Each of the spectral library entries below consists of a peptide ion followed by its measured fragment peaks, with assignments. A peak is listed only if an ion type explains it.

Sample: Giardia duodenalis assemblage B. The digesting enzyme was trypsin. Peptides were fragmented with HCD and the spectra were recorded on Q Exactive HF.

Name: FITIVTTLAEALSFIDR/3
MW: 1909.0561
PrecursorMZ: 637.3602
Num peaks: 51
157.133 100 int. LA-28
158.092 39 y1-17
173.092 119 int. AE-28
173.129 65 int. VT-28
175.119 600 y1
183.114 37 int. VT-18
185.128 102 int. LA
187.144 229 int. IT-28
201.087 297 int. AE
201.123 86 int. VT
207.113 57 int. SF-28
215.139 280 int. IT
233.165 999 a2
235.107 84 int. SF
261.159 423 b2
272.125 91 int. AEA
273.120 61 y2-17
290.146 151 y2
314.170 46 int. LAE
314.208 78 int. TIV
344.196 220 b3-18
362.208 184 b3
386.205 80 y3-17
402.217 36 y7-18^2
403.229 333 y3
447.294 50 a4
457.278 152 b4-18
461.275 46 int. LSFI
475.293 69 b4
550.298 684 y4
556.355 68 b5-18
574.361 113 b5
619.317 49 y5-18
657.397 40 b6-18
732.400 43 y6-18
750.414 759 y6
758.446 188 b7-18
776.454 41 b7
821.453 584 y7
871.525 114 b8-18
932.489 48 y8-18
942.559 62 b9-18
950.495 427 y8
960.575 53 b9
1003.511 57 y9-18
1021.528 437 y9
1071.603 33 b10-18
1134.606 127 y10
1235.651 69 y11
1336.705 72 y12
1435.764 49 y13
Reliability: 99%